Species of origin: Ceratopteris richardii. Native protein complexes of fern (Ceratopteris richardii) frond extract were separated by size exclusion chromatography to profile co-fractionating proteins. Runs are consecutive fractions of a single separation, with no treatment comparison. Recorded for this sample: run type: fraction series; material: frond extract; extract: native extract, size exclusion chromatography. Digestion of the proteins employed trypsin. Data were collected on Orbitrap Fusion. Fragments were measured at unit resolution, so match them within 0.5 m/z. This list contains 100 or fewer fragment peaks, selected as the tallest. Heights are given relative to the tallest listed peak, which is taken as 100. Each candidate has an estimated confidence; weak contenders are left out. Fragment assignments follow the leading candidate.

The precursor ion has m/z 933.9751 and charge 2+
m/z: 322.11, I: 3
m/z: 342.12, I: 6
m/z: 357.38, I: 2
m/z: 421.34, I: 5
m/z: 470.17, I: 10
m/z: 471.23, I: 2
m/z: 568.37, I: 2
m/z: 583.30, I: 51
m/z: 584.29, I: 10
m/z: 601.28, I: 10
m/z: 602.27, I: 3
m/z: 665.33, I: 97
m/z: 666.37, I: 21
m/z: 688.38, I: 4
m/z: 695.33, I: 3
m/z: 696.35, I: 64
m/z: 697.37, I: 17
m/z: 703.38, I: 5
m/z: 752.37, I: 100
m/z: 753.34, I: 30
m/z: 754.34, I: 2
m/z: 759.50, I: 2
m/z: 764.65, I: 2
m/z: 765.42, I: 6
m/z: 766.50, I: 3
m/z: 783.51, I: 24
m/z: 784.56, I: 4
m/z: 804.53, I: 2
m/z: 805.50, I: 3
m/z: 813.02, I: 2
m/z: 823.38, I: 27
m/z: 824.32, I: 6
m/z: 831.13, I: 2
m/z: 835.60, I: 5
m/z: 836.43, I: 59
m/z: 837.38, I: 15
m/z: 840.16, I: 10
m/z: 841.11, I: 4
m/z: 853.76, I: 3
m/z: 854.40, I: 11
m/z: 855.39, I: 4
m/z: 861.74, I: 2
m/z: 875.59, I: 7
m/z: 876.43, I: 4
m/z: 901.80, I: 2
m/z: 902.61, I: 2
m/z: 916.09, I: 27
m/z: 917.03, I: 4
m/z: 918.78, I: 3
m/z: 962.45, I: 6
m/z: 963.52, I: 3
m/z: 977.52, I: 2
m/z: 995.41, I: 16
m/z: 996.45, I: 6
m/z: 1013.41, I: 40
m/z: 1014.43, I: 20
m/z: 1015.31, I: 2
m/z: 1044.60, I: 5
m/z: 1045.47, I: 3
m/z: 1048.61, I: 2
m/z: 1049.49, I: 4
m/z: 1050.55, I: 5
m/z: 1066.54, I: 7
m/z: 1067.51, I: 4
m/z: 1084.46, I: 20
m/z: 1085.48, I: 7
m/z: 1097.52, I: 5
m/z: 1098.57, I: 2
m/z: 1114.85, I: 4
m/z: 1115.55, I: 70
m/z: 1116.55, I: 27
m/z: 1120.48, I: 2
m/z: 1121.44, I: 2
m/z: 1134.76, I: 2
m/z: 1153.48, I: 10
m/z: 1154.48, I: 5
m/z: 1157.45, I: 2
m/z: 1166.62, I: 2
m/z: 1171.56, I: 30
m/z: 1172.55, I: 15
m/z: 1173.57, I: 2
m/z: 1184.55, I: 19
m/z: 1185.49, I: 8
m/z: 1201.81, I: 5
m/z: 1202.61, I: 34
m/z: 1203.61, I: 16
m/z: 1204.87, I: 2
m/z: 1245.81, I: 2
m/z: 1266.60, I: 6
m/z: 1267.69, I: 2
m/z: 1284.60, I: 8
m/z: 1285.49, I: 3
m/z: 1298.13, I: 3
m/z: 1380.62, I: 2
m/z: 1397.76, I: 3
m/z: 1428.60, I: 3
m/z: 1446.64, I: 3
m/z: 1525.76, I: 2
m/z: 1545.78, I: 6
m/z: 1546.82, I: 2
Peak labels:
322.11 y2 +M(ox)R
421.34 y3 +V
568.37 y4 +F
1084.46 y9
1171.56 y10 +S
1284.60 y11 +L
1397.76 y12 +L
342.12 b3 +(ac)-AEV
470.17 b4 +Q
583.30 b5 +L
696.35 b6 +L
783.51 b7 +S
1446.64 b13
1545.78 b14 +V
1066.54 y9-18
1153.48 y10-18
1266.60 y11-18
765.42 b7-18
471.23 b4 13C
584.29 b5 13C
697.37 b6 13C
784.56 b7 13C
1085.48 y9 13C
1172.55 y10 13C
1285.49 y11 13C
1546.82 b14 13C
Call: (ac)-AEVQLLSTWASAFVM(ox)R, firm
Modifications: acetylation on the N-terminus and oxidation on M15; Elemental formula: C84H131N21O25S; Mass error: +0.6 ppm; Explained intensity: 28%; Bond coverage: 8 of 15; Protein: glutathione transferase (KP509_14G073400, A0A8T2TD60); Protein's organism: Ceratopteris richardii; Observed mass: 1865.936 Da